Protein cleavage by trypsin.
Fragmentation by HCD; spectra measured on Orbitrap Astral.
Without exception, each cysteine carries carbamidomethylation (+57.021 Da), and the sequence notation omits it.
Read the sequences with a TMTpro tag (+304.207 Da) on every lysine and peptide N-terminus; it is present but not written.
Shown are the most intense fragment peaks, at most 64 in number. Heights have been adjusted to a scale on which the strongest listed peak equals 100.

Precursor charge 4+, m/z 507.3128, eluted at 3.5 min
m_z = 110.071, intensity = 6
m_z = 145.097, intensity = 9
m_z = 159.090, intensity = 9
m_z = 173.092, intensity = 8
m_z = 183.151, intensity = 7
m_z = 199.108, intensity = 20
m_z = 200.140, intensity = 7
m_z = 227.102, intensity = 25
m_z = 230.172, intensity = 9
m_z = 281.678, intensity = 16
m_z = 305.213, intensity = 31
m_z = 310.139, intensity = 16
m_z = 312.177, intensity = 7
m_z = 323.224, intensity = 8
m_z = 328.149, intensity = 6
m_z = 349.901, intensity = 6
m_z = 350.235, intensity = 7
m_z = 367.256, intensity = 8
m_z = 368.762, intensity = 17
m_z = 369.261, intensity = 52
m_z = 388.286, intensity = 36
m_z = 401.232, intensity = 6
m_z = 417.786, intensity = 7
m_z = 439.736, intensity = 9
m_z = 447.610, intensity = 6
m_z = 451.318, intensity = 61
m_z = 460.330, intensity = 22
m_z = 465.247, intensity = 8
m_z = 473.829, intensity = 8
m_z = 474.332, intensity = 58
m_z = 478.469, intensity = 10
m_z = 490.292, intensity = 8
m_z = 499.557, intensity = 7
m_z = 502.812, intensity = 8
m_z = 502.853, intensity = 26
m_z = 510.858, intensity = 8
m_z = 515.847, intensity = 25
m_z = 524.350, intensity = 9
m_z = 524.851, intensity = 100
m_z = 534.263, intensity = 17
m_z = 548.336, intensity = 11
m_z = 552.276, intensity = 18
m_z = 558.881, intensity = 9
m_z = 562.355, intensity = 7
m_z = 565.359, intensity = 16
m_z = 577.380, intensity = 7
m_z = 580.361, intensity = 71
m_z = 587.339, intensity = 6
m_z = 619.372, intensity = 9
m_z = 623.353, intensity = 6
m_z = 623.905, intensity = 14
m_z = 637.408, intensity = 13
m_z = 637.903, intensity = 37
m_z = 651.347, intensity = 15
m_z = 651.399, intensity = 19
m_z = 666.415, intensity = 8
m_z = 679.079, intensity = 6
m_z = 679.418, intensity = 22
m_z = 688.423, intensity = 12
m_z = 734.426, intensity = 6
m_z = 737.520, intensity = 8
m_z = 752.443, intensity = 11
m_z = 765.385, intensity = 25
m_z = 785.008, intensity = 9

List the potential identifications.
KPITPETAEK
Conf.: almost certain, 99%

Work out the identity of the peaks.
145.097 (int(TA-CO)), 173.092 (int(TA)), 199.108 (int(TP)), 227.102 (int(PE)), 281.678 (y2-H2O(2+)), 305.213 (cleaved tag), 310.139 (int(TPE-H2O)), 328.149 (int(TPE)), 369.261 (b1(2+)), 417.786 (b2(2+)), 451.318 (y1), 474.332 (b3(2+)), 502.812 (precursor-H2O(4+)), 515.847 (b4-H2O(2+)), 524.851 (b4(2+)), 562.355 (y2-H2O), 580.361 (y2), 637.903 (b6(2+)), 651.399 (y3), 679.418 (b7-H2O(2+)), 688.423 (b7(2+)), 734.426 (y4-H2O), 737.520 (b1), 752.443 (y4)

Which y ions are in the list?
y1, y2, y3 and y4.